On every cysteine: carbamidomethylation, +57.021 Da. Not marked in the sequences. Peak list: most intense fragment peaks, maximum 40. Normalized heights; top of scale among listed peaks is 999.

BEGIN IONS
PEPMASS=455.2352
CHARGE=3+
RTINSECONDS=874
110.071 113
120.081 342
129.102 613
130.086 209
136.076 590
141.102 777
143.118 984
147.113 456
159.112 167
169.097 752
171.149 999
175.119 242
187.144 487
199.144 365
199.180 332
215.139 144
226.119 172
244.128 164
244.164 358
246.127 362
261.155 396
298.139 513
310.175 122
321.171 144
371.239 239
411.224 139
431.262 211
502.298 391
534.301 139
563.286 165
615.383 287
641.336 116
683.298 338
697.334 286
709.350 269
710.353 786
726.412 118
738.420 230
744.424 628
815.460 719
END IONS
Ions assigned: 175.12 [y1 +R], 371.24 [y3 +PV], 534.30 [y4 +Y], 244.13 [b2 +KD], 226.12 [b2-H2O], 136.08 [Y immonium]
Best candidate: KDLEQTDYPVR
Match confidence: 0.90
Precursor error: +4.3 ppm; Intensity explained: 10%; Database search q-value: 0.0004

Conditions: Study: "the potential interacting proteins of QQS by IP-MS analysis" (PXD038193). Taxonomy: Arabidopsis thaliana. Sample details: material: anthers; time: flower stage 12-15; genotype: QQS overexpression (35S:QQS-GFP); extract: anti-GFP immunoprecipitation. Enzymatic digestion was performed using trypsin. Spectra were acquired by HCD fragmentation; the instrument was LTQ.